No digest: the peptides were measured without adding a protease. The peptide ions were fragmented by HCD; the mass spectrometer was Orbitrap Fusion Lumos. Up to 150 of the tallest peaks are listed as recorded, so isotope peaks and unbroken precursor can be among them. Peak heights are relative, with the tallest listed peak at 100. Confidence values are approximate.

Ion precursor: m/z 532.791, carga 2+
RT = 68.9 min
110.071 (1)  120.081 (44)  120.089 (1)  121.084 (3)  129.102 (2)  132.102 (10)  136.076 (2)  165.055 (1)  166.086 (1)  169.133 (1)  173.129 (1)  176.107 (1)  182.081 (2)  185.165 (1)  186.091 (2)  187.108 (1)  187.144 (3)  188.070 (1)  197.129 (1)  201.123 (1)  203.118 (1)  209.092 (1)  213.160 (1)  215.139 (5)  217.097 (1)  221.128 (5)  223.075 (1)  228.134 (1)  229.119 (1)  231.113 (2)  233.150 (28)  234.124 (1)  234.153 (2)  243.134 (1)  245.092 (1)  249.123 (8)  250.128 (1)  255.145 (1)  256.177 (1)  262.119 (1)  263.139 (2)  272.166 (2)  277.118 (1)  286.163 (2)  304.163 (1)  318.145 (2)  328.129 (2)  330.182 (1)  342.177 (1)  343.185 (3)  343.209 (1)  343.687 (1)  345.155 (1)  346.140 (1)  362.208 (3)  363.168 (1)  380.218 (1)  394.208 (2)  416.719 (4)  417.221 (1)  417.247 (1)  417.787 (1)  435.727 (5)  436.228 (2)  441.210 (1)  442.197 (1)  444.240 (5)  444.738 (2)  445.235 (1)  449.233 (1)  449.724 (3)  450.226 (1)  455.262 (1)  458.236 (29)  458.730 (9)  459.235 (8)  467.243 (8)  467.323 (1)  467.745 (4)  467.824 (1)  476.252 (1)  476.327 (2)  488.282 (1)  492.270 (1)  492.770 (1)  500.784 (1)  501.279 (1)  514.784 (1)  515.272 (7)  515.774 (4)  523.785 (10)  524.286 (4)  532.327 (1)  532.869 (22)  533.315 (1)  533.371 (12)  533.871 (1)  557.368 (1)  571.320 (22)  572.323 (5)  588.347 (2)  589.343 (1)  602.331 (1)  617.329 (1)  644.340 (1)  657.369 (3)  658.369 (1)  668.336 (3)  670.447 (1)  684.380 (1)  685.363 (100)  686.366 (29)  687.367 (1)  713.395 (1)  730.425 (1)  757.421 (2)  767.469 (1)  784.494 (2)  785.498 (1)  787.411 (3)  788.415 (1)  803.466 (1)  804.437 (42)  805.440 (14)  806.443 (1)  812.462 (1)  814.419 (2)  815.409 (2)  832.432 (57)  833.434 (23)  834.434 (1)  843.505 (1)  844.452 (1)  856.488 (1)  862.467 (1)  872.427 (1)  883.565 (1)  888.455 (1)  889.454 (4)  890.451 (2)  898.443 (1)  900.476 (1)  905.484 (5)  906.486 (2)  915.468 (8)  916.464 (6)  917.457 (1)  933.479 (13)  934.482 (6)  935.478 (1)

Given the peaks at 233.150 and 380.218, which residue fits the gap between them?
They sit 147.068 apart, and that matches phenylalanine (F) (residue mass 147.068).

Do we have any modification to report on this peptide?
No reportable modification.

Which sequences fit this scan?
RVSDINFTL
Reliability: 0.99

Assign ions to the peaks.
m/z 120.081: imm. F
m/z 121.084: imm. F iso1
m/z 132.102: y1
m/z 187.108: internal VS
m/z 201.123: internal DI-28
m/z 215.139: y2-18
m/z 221.128: internal FT-28
m/z 228.134: internal IN
m/z 229.119: internal DI
m/z 231.113: internal FT-18
m/z 233.150: y2
m/z 234.124: internal NF-28
m/z 234.153: y2 iso1
m/z 249.123: internal FT
m/z 250.128: internal FT iso1
m/z 256.177: b2
m/z 262.119: internal NF
m/z 286.163: b5^2
m/z 343.185: b6^2
m/z 343.209: b3
m/z 343.687: b6^2 iso1
m/z 345.155: internal NFT-18
m/z 362.208: y3-18
m/z 363.168: internal NFT
m/z 380.218: y3
m/z 416.719: b7^2
m/z 417.221: b7^2 iso1
m/z 441.210: b4-17
m/z 458.236: b4
m/z 458.730: b8-17^2
m/z 459.235: b8-17^2 iso1
m/z 467.243: b8^2
m/z 467.745: b8^2 iso1
m/z 476.252: y4-18
m/z 523.785: precursor-18^2
m/z 524.286: precursor-18^2 iso1
m/z 571.320: b5
m/z 572.323: b5 iso1
m/z 657.369: a6
m/z 658.369: a6 iso1
m/z 668.336: b6-17
m/z 685.363: b6
m/z 686.366: b6 iso1
m/z 687.367: b6 iso2
m/z 804.437: a7
m/z 805.440: a7 iso1
m/z 806.443: a7 iso2
m/z 814.419: b7-18
m/z 815.409: b7-17
m/z 832.432: b7
m/z 833.434: b7 iso1
m/z 834.434: b7 iso2
m/z 905.484: a8
m/z 906.486: a8 iso1
m/z 915.468: b8-18
m/z 916.464: b8-18 iso1
m/z 933.479: b8
m/z 934.482: b8 iso1
m/z 935.478: b8 iso2
Another precursor seems to contribute: KTLTLINVY (2+, m/z 532.82): y1 182.081, b5 557.368, b6 670.447, b7 784.494, b8 883.565